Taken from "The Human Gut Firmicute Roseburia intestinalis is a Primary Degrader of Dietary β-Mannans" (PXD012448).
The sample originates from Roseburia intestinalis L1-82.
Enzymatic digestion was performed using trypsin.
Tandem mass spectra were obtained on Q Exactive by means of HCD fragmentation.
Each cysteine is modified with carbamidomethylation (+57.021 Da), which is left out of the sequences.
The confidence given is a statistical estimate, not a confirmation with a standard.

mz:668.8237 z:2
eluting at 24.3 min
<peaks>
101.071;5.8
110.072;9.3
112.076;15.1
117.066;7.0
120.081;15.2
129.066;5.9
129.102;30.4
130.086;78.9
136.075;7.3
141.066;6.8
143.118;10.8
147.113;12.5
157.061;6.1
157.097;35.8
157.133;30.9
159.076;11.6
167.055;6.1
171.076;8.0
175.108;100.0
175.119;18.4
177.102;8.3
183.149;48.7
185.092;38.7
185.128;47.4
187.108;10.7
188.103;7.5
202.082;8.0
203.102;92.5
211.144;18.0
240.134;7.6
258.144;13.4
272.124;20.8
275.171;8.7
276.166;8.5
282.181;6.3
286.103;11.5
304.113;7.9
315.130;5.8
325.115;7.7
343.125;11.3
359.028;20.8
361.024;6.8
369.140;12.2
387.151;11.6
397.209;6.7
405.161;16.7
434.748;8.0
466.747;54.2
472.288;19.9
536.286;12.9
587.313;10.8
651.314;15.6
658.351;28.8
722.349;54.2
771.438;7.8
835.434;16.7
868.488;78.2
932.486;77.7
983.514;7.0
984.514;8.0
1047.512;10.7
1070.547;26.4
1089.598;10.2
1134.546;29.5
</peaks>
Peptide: TTSDPIADM[Oxidation]LTR - confident
Molecular formula: C54H93N15O22S | Mass error: -0.9 ppm | Share of listed intensity explained: 70% | Cleavages seen: 9 of 11 | Species: Roseburia intestinalis | Order not fixed by the main ion series: M9-L10
Peak assignments: 175.119 y1; 276.166 y2; 536.286 y4; 651.314 y5; 722.349 y6; 835.434 y7; 932.486 y8; 466.747 y8²⁺; 1047.512 y9; 1134.546 y10; 203.102 b2; 405.161 b4; 472.288 y4-CH4SO; 587.313 y5-CH4SO; 658.351 y6-CH4SO; 771.438 y7-CH4SO; 868.488 y8-CH4SO; 434.748 y8-CH4SO²⁺; 983.514 y9-CH4SO; 1070.547 y10-CH4SO; 185.092 b2-H2O; 272.124 b3-H2O; 387.151 b4-H2O; 175.108 a2; 157.133 int(IA-CO); 183.149 int(PI-CO); 185.128 int(IA); 211.144 int(PI); 282.181 int(PIA); 286.103 int(TSD-H2O); 304.113 int(TSD); 397.209 int(DPIA); 984.514 y9-CH4SO 13C